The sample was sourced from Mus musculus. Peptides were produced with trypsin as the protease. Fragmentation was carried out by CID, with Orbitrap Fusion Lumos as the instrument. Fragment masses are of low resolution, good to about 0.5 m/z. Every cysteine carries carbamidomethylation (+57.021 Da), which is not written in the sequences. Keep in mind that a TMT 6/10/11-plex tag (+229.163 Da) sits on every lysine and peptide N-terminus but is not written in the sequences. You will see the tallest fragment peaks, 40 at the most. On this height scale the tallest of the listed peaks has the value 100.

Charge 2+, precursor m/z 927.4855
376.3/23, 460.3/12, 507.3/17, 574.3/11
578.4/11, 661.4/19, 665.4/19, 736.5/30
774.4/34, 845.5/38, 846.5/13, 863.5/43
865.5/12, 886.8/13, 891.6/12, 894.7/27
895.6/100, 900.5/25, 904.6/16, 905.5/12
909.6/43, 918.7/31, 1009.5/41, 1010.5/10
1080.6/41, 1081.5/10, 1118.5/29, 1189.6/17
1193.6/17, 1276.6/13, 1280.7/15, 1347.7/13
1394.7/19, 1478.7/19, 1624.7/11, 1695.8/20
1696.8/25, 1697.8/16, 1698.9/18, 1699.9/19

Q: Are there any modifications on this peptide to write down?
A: No, none.

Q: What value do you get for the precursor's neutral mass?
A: Take the m/z, subtract 1.00728, multiply what remains by 2, and you get 1852.956 Da.

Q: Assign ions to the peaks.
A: 376.3 y1; 460.3 b2; 507.3 y2; 574.3 b3; 578.4 y3; 661.4 b4; 665.4 y4; 736.5 y5; 774.4 b5; 845.5 b6; 846.5 b6 M+1; 865.5 y6; 918.7 precursor-H2O 2+; 1009.5 y8; 1010.5 y8 M+1; 1080.6 y9; 1081.5 y9 M+1; 1118.5 b9; 1189.6 b10; 1193.6 y10; 1276.6 b11; 1280.7 y11; 1347.7 b12; 1394.7 y12; 1478.7 b13

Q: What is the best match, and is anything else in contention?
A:
#1 TENSLASGEASAMK: secure

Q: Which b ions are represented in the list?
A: b2, b3, b4, b5, b6, b9, b10, b11, b12 and b13.